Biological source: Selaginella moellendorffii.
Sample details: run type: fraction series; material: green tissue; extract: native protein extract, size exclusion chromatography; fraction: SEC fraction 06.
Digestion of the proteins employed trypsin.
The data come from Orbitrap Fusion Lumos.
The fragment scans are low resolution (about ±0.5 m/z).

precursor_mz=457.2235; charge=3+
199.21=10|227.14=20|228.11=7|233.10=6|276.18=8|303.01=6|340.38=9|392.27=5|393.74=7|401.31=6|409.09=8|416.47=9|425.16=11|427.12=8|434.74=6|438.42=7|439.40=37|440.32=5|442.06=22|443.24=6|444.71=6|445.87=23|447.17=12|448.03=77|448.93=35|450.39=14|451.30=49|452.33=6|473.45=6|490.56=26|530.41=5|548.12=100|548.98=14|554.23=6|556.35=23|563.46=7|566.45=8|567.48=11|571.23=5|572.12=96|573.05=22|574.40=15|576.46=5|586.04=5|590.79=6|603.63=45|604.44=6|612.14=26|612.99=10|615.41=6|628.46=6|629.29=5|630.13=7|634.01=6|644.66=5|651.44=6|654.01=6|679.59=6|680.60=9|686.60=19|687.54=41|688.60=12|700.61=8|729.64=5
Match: FQDYHIDYLR, good
Modified residues: none
Molecular formula: C64H88N16O18
Monoisotopic mass: 1368.6463 Da
Error: +1.8 ppm
Backbone bonds with an ion: 6 of 9
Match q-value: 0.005
Measured neutral mass: 1368.649 Da
Order not fixed by the main ion series: I6-D7, Y8-R10
Fragment matches:
199.21=10 ?|227.14=20 ?|228.11=7 ?|233.10=6 ?|276.18=8 b2|303.01=6 ?|340.38=9 y5(2+)|392.27=5 ?|393.74=7 ?|401.31=6 ?|409.09=8 ?|416.47=9 ?|425.16=11 ?|427.12=8 ?|434.74=6 ?|438.42=7 ?|439.40=37 ?|440.32=5 ?|442.06=22 ?|443.24=6 ?|444.71=6 ?|445.87=23 ?|447.17=12 ?|448.03=77 ?|448.93=35 ?|450.39=14 ?|451.30=49 y3|452.33=6 y3 iso1|473.45=6 ?|490.56=26 y7(2+)|530.41=5 ?|548.12=100 y8(2+)|548.98=14 ?|554.23=6 b4|556.35=23 ?|563.46=7 ?|566.45=8 ?|567.48=11 ?|571.23=5 ?|572.12=96 ?|573.05=22 ?|574.40=15 ?|576.46=5 ?|586.04=5 ?|590.79=6 ?|603.63=45 ?|604.44=6 ?|612.14=26 y9(2+)|612.99=10 ?|615.41=6 ?|628.46=6 ?|629.29=5 ?|630.13=7 ?|634.01=6 ?|644.66=5 ?|651.44=6 ?|654.01=6 ?|679.59=6 ?|680.60=9 ?|686.60=19 ?|687.54=41 ?|688.60=12 ?|700.61=8 ?|729.64=5 ?